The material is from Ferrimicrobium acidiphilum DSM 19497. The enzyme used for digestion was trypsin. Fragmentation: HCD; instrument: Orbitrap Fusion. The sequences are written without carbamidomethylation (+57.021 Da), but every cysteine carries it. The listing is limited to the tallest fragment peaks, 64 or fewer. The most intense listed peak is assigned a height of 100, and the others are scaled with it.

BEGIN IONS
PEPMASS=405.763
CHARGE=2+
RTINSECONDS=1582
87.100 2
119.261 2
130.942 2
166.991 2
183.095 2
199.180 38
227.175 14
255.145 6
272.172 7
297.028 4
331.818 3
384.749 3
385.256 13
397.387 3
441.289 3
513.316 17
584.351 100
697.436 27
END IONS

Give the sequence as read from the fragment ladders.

The precursor ion (m/z 405.763, charge 2+) has a neutral mass of 809.511 Da.

y series, reading in from the C-terminus, initial value water plus a proton (19.018):
y2 272.172: +253.154 = a gap, perhaps P + R
y3 385.256: +113.084 = L/I
y4 513.316: +128.060 = Q
y5 584.351: +71.035 = A
y6 697.436: +113.085 = L/I
MH+ minus the last y ion: 113.08 = L/I

That gives LLAQL[253.154]; these steps do not settle the rest. Leu and Ile weigh the same, so both are written L.

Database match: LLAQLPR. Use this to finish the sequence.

253.154 Da is PR, whose residues add up to 253.154.
The whole peptide comes to 809.512 Da, against 809.511 measured.

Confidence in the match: high
Fragment annotation:
272.172,y2
385.256,y3
513.316,y4
584.351,y5
697.436,y6
227.175,b2
255.145,y2-NH3
199.180,a2